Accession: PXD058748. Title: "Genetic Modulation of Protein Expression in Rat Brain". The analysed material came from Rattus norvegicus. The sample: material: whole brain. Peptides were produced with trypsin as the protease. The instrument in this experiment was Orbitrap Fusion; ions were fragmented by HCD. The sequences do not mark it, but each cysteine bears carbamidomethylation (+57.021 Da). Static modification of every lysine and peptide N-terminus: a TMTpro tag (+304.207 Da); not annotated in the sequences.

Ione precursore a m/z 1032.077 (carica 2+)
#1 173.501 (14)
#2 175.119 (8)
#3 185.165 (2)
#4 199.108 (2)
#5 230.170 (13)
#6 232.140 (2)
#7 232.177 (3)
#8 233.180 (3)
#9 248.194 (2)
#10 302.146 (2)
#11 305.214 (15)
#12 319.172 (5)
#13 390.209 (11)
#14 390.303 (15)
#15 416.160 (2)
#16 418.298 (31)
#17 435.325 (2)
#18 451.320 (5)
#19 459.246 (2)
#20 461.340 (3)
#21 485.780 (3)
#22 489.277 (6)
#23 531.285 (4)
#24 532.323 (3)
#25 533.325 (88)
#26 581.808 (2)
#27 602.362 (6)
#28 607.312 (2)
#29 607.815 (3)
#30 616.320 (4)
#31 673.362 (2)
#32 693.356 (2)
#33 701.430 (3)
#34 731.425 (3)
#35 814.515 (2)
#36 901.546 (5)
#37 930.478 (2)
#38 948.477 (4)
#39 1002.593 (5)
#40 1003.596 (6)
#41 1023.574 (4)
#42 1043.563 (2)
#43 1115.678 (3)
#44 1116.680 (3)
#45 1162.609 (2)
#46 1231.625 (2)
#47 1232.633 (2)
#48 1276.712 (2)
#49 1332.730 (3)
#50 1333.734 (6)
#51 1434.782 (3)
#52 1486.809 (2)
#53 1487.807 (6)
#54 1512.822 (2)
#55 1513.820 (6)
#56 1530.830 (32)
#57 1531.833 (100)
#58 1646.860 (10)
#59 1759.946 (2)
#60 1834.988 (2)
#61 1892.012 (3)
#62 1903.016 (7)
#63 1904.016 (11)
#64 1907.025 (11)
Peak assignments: 533.33 is b2+, 1530.83 is y15+, 418.30 is b1+, 305.21 is whole tag, 390.30 is a1+, 390.21 is y4+, 175.12 is y1+, 602.36 is y6+, 1003.60 is y10+ iso1, 489.28 is y5+, 1002.59 is y10+, 901.55 is y9+, 319.17 is y3+, 948.48 is b6+, 1116.68 is y11+ iso1, 701.43 is y7+, 1332.73 is y13+, 1115.68 is y11+, 731.43 is b4+, 814.52 is y8+, 302.15 is y3-NH3+, 1512.82 is y15-H2O+, 1232.63 is b9-H2O+ iso1, 416.16 is internal PTGC, 232.14 is y2+, 1162.61 is b8+, 1231.63 is b9-H2O+, 199.11 is internal PT
Proposed peptide: LDPTGCLTSLVLVASGR (near certain)
Molecular formula: C83[13C]7H156N22[15N]2O28S
Bonds covered: 14 of 16
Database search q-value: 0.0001
Order taken from the database: P3-T4, G5-C6